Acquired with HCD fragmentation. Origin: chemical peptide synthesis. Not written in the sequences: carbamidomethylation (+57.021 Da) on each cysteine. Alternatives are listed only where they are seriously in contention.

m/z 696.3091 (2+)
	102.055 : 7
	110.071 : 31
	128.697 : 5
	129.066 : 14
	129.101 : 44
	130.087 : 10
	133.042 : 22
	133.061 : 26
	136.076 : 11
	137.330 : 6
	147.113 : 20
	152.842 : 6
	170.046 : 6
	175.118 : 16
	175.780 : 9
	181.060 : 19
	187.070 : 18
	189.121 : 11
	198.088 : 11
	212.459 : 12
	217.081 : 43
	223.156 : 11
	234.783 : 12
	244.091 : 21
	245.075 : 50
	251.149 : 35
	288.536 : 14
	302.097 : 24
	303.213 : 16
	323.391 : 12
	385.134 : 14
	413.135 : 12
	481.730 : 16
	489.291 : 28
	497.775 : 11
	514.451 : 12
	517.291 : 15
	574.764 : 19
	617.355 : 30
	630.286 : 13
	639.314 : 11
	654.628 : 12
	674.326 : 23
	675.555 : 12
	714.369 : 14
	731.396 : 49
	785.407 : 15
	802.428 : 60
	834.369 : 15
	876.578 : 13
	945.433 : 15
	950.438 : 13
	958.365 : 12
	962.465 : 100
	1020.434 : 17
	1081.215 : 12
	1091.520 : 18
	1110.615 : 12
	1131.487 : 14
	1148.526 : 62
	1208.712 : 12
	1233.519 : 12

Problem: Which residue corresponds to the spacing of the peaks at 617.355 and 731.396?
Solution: Subtraction gives 114.041, which matches the residue mass of asparagine (N) (114.043).

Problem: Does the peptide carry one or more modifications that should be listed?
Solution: Modifications to report: none.

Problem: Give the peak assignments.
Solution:
imm(E) 102.055
y1-H2O 129.101
y1-NH3 130.087
imm(C(cam)) 133.042
y1 147.113
int(GE) 187.070
b2 244.091
y2 303.213
b4-NH3 413.135
y7²⁺ 481.730
y3 489.291
y9²⁺ 574.764
y4 617.355
y10-NH3²⁺ 630.286
y5-NH3 714.369
y5 731.396
y6-NH3 785.407
y6 802.428
y7-NH3 945.433
y7 962.465
y8 1091.520
y9-NH3 1131.487
y9 1148.526

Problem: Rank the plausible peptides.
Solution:
1) DQGECANQWRK [99%]

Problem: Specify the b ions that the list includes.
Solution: b2.

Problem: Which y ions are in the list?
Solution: y1, y2, y3, y4, y5, y6, y7, y8 and y9.

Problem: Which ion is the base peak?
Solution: m/z: 962.465 | Ion: y7 | Description: the last 7 residues (CANQWRK), charge 1+